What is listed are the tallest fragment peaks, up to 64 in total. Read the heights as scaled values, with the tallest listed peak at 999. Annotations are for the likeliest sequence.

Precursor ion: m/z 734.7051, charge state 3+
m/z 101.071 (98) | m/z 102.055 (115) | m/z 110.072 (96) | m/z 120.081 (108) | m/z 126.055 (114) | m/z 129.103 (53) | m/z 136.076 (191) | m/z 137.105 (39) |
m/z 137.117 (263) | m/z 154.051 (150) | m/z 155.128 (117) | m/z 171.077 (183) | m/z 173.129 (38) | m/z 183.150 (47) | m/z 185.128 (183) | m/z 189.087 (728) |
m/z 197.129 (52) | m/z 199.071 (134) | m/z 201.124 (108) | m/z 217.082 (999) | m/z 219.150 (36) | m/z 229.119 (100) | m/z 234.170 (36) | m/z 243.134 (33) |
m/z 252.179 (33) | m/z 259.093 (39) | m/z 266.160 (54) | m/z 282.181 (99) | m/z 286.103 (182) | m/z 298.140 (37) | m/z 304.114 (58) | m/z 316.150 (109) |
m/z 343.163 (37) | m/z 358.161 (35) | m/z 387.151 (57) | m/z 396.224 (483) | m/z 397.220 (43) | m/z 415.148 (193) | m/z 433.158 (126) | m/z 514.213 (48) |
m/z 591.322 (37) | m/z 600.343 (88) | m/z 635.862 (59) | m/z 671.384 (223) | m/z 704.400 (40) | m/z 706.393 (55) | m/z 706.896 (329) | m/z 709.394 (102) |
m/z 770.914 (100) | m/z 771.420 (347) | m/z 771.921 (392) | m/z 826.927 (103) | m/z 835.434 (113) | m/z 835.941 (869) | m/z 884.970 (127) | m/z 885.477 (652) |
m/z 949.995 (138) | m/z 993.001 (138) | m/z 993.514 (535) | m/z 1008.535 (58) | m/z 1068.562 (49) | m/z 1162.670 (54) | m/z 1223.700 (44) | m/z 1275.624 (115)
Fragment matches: 185.128 [y1 +R[Label:13C(6)15N(4)]], 282.181 [y2 +P], 396.224 [y3 +N], 600.343 [y10^2], 635.862 [y11^2 +A], 671.384 [y12^2 +A], 706.896 [y13^2 +A], 771.420 [y14^2 +E], 835.941 [y15^2 +E], 885.477 [y16^2 +V], 949.995 [y17^2 +E], 993.514 [y18^2 +S], 217.082 [b2 +SE], 304.114 [b3 +S], 433.158 [b4 +E], 199.071 [b2-H2O], 286.103 [b3-H2O], 415.148 [b4-H2O], 514.213 [b5-H2O], 189.087 [a2], 201.124 [internal EV-CO], 229.119 [internal EV], 259.093 [internal EE], 298.140 [internal SEV-H2O], 316.150 [internal SEV], 343.163 [internal EAAA], 358.161 [internal EVE], 101.071 [Imm-Q], 102.055 [Imm-E], 771.921 [y14^2 13C]
Potential peptides:
1. SESEVEEAAAIIAQR[Label:13C(6)15N(4)]PDNPR[Label:13C(6)15N(4)] (confidence 99%)
Mods: a heavy SILAC label on R15 and a heavy SILAC label on R20
Formula: C78[13C]12H148N20[15N]8O35
Theoretical neutral mass: 2201.0827 Da
Precursor error: +4.9 ppm
Bonds covered: 12 of 19
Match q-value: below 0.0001
Neutral mass: 2201.093 Da

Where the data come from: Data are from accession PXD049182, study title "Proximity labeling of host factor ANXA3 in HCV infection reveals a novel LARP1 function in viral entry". The sample: organism: Homo sapiens; hepatitis C virus; strain: Huh7.5; material: cell lysate streptavidin pull-down; extract: biotinylated proteins, streptavidin enrichment, in-gel trypsin digest. Peptides were generated by digestion with trypsin. MS instrument: Q Exactive | fragmentation: HCD.